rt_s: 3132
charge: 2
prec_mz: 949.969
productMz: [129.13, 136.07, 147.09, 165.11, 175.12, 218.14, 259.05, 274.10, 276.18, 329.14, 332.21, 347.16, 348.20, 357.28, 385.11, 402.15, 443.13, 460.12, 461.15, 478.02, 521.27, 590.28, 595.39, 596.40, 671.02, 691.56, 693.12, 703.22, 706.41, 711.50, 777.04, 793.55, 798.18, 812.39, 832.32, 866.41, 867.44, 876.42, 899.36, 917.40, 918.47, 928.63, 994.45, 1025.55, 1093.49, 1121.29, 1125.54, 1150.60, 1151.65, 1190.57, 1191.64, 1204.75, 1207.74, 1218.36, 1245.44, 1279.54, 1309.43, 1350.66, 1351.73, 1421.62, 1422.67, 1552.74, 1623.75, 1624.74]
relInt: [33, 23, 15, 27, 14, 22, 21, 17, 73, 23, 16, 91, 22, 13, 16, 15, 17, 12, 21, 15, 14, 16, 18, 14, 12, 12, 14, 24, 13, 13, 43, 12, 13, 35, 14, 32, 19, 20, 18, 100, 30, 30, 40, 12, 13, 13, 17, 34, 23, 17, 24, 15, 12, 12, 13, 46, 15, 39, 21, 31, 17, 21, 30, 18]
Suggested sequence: FQAMAAEGVKYLEENAK
Estimated probability: 99%
Formula: C84H131N21O27S; Theoretical neutral mass: 1897.9244 Da; Bond coverage: 15 of 16; Precursor neutral mass: 1897.923 Da; Residues whose order the peaks leave open: none
Marked peaks:
  129.13 y1-H2O
  136.07 immonium Y
  147.09 y1
  218.14 y2
  259.05 b2-NH3
  276.18 b2
  329.14 b3-H2O
  332.21 y3
  347.16 b3
  443.13 y4-H2O
  460.12 b4-H2O
  461.15 y4 or b4-NH3
  521.27 a5
  590.28 y5
  703.22 y6
  711.50 y13^2+
  777.04 y14^2+
  812.39 y15^2+
  866.41 y7
  867.44 y7 iso1
  876.42 y16^2+
  994.45 y8
  1093.49 y9
  1150.60 y10
  1151.65 y10 iso1
  1279.54 y11
  1350.66 y12
  1351.73 y12 iso1
  1421.62 y13
  1422.67 y13 iso1
  1552.74 y14
  1623.75 y15
  1624.74 y15 iso1

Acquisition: Cleavage enzyme: trypsin. Spectra were recorded on Orbitrap Fusion using HCD fragmentation. MS2 resolution: low (0.5 m/z tolerance).